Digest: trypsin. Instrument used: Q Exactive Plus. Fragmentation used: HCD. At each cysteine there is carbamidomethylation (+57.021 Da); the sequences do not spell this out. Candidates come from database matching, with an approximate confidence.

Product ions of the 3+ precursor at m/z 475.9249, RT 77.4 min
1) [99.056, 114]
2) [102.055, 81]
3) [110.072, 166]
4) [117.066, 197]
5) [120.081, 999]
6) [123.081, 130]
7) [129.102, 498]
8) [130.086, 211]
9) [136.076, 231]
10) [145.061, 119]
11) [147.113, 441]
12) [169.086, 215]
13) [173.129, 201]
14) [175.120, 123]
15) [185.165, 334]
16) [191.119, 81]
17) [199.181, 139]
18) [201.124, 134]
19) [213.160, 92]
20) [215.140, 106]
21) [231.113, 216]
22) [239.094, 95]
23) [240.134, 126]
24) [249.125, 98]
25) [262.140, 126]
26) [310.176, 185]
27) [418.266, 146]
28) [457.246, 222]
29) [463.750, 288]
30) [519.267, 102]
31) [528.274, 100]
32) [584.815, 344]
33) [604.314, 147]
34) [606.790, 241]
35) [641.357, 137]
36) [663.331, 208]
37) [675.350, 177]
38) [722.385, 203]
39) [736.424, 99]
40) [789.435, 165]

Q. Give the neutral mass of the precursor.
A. Applying (m/z − 1.00728) × 3 yields 1424.753 Da.

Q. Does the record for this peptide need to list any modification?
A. Negative.

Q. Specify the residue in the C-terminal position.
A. It is lysine (K).

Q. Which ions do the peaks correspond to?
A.
102.055,E immonium
110.072,H immonium
117.066,a2+
129.102,y1-H2O+
130.086,y1-NH3+
145.061,b2+
147.113,y1+
240.134,b3-H2O+
262.140,y2+
463.750,y8++
519.267,y9-H2O++
528.274,y9++
584.815,y10++
641.357,y11++
789.435,y7+

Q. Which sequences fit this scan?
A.
1) GSLLEHAETLLDK 99%

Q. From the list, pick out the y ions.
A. y1, y2, y7, y8, y9, y10 and y11.

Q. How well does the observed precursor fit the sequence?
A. +1.2 ppm, based on a calculated m/z of 475.9243.

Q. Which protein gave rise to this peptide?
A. T-complex protein 1 subunit epsilon (GL50803_0011992, E2RTV1, Giardia intestinalis), residues 120 to 132.

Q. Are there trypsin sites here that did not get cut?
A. No.